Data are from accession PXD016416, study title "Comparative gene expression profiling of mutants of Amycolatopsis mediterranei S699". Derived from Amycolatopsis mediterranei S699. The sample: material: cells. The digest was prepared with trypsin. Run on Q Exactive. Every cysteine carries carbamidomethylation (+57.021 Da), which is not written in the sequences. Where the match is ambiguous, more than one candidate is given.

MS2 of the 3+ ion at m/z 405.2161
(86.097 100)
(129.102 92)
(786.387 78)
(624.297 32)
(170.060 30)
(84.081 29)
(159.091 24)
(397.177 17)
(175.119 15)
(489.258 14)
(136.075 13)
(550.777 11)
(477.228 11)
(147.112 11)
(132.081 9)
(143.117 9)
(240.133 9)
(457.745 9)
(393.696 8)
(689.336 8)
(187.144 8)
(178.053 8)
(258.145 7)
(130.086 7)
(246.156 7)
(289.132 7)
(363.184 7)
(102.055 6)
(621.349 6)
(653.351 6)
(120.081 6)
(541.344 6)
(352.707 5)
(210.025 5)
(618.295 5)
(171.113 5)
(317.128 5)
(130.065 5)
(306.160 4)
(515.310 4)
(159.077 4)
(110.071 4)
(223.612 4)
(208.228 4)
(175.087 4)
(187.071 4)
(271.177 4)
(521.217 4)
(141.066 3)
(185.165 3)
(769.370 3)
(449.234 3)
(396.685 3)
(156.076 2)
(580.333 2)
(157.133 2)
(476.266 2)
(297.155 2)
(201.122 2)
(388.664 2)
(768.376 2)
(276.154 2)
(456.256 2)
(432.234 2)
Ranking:
- IGEKPAEGWAR	confident
Mods: none
Mass error: +1.1 ppm
Intensity explained: 50%
Cleavages seen: 10 of 10
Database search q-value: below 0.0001
Protein: 2-oxo-4-hydroxy-4-carboxy-5-ureidoimidazoline decarboxylase (RAM_09780, A0A9R0NTN7)
Residues: 63-73
Taxon: Amycolatopsis mediterranei
Order taken from the database: none
Fragment assignments:
(86.097 100) immonium L/I
(129.102 92) unassigned
(786.387 78) y(7)
(624.297 32) unassigned
(170.060 30) unassigned
(84.081 29) immonium K-NH3
(159.091 24) immonium W
(397.177 17) unassigned
(175.119 15) y(1)
(489.258 14) y(4)
(136.075 13) unassigned
(550.777 11) y(10)^2
(477.228 11) unassigned
(147.112 11) unassigned
(132.081 9) unassigned
(143.117 9) a(2)
(240.133 9) int. EK-H2O
(457.745 9) y(8)^2
(393.696 8) y(7)^2
(689.336 8) y(6)
(187.144 8) unassigned
(178.053 8) unassigned
(258.145 7) int. EK
(130.086 7) unassigned
(246.156 7) y(2)
(289.132 7) unassigned
(363.184 7) unassigned
(102.055 6) immonium E
(621.349 6) unassigned
(653.351 6) unassigned
(120.081 6) unassigned
(541.344 6) unassigned
(352.707 5) unassigned
(210.025 5) unassigned
(618.295 5) y(5)
(171.113 5) b(2)
(317.128 5) unassigned
(130.065 5) unassigned
(306.160 4) unassigned
(515.310 4) unassigned
(159.077 4) int. GE-CO
(110.071 4) unassigned
(223.612 4) unassigned
(208.228 4) unassigned
(175.087 4) unassigned
(187.071 4) int. GE
(271.177 4) unassigned
(521.217 4) unassigned
(141.066 3) unassigned
(185.165 3) unassigned
(769.370 3) unassigned
(449.234 3) y(8)-NH3^2
(396.685 3) unassigned
(156.076 2) unassigned
(580.333 2) unassigned
(157.133 2) unassigned
(476.266 2) unassigned
(297.155 2) unassigned
(201.122 2) unassigned
(388.664 2) unassigned
(768.376 2) y(7)-H2O
(276.154 2) unassigned
(456.256 2) unassigned
(432.234 2) y(3)